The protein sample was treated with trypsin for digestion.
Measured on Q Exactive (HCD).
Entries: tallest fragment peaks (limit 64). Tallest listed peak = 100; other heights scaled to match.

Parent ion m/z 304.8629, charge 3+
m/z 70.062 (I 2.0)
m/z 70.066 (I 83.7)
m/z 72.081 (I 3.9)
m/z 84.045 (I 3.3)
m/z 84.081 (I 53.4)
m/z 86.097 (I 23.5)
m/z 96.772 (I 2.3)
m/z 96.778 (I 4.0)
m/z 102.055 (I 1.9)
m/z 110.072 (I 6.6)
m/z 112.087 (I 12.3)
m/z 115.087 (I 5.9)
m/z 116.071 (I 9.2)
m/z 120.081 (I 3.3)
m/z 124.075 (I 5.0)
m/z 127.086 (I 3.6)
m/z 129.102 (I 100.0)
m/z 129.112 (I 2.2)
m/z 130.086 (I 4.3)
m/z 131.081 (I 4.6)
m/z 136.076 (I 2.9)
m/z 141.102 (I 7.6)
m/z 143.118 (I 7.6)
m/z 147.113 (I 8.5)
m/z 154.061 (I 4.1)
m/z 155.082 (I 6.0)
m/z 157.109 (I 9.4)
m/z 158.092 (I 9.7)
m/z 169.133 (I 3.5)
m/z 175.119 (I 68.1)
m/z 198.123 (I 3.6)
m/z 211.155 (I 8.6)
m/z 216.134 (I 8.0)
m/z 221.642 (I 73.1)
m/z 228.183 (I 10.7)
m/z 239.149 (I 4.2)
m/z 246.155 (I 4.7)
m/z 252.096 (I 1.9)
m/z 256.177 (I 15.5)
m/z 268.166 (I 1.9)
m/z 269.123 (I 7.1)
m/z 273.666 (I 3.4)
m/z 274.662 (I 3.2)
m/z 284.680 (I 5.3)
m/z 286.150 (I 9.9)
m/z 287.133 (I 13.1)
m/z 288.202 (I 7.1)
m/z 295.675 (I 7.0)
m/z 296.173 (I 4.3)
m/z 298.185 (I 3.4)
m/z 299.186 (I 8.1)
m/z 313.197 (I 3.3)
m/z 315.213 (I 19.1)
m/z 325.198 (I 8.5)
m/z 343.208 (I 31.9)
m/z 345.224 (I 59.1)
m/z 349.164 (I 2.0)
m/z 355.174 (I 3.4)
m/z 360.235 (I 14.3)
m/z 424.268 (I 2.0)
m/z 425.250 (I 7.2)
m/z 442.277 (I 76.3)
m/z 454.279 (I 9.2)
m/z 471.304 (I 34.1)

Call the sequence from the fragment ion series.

The precursor ion (m/z 304.8629, charge 3+) has a neutral mass of 911.567 Da.

y ladder (C-terminus first), start = water + proton (19.018):
y1 175.119: +156.101 = R
y2 288.202: +113.083 = L/I
y3 345.224: +57.022 = G
y4 442.277: +97.053 = P
Last y ion to MH+: 470.30 = an unread stretch

b ladder from the N-terminus, baseline proton = 1.007:
b2 256.177: +255.170 = tentatively R + V, order unknown
b3 343.208: +87.031 = S
b4 471.304: +128.096 = K

Putting the steps together: <255.170>SKPGLR. This is not a full sequence. Any L could be I.

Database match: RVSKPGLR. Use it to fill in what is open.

Gap 255.170 -> RV (255.170)
Peptide mass: 911.566 Da (calculated).

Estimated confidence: very strong
Peaks accounted for: [(175.119, "y1"), (288.202, "y2"), (345.224, "y3"), (442.277, "y4"), (221.642, "y4^2+"), (256.177, "b2"), (343.208, "b3"), (471.304, "b4"), (284.680, "b5^2+"), (157.109, "y1-18"), (158.092, "y1-17"), (424.268, "y4-18"), (425.250, "y4-17"), (239.149, "b2-17"), (120.081, "b2-17^2+"), (325.198, "b3-18"), (454.279, "b4-17"), (129.112, "a1"), (228.183, "a2"), (315.213, "a3"), (299.186, "precursor-17^3+"), (127.086, "internal-PG-28"), (155.082, "internal-PG"), (198.123, "internal-SK-18"), (216.134, "internal-SK"), (268.166, "internal-PGL"), (70.066, "immonium P"), (72.081, "immonium V"), (84.081, "immonium K-17"), (86.097, "immonium L/I"), (112.087, "immonium R-17")]